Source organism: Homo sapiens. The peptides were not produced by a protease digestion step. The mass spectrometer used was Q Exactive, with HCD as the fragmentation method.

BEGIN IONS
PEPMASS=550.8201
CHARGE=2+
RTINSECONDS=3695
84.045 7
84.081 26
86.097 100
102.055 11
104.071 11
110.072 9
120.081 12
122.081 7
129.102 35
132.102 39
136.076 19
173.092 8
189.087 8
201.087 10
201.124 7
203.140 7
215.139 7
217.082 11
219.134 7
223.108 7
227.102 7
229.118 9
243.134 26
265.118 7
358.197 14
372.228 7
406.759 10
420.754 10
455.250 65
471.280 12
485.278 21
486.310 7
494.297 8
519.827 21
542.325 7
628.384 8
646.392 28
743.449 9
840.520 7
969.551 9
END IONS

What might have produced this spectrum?
1) KEKFIPPEL - confident

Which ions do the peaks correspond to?
84.045 is imm. E-H2O; 84.081 is imm. K-NH3; 86.097 is imm. L/I; 102.055 is imm. E; 120.081 is imm. F; 132.102 is y1+; 227.102 is int. PE; 243.134 is y2-H2O+; 358.197 is y3+; 372.228 is b6++; 420.754 is b7++; 455.250 is y4+; 485.278 is b8++; 486.310 is int. KFIP; 628.384 is b5-H2O+; 646.392 is b5+; 743.449 is b6+; 969.551 is b8+

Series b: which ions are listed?
b5, b6, b7 and b8.